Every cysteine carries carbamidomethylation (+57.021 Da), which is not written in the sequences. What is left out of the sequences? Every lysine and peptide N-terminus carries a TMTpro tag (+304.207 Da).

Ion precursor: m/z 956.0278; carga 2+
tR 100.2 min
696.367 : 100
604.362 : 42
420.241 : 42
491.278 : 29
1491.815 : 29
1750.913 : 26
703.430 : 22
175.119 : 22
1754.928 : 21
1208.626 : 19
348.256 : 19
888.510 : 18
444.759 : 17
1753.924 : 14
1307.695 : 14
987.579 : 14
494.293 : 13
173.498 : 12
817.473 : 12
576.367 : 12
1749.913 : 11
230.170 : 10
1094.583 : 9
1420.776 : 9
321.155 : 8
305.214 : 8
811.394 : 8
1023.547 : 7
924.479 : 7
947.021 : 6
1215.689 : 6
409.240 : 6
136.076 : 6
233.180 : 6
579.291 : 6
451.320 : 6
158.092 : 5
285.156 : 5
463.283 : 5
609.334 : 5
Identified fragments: 136.076: imm(Y), 158.092: y1-NH3, 175.119: y1, 285.156: VNA internal, 305.214: intact tag, 321.155: y2-NH3, 420.241: b1, 463.283: a2, 491.278: b2, 576.367: a3, 604.362: b3, 609.334: y5, 696.367: y6, 703.430: b4, 811.394: y7, 817.473: b5, 888.510: b6, 924.479: y8, 947.021: precursor-H2O^2+, 987.579: b7, 1023.547: y9, 1094.583: y10, 1208.626: y11, 1215.689: b9, 1307.695: y12, 1420.776: y13, 1491.815: y14
Best hit: DALVNAVIDSLSAYR - 99%
Molecular formula: C78[13C]7H140N20[15N]2O27; Monoisotopic mass: 1910.0434 Da; Error: -1.2 ppm; Explained intensity: 74%; Protein: SEC24 homolog A, COPII coat complex component (Sec24a, D3ZZA8); Residues: 861-875; Protein's organism: Rattus norvegicus

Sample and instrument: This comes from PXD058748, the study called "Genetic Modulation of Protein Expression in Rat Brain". The sample is from Rattus norvegicus. Recorded for this sample: material: whole brain. Digestion of the proteins employed trypsin. The fragmentation method was HCD, and the measurements were made on Orbitrap Fusion.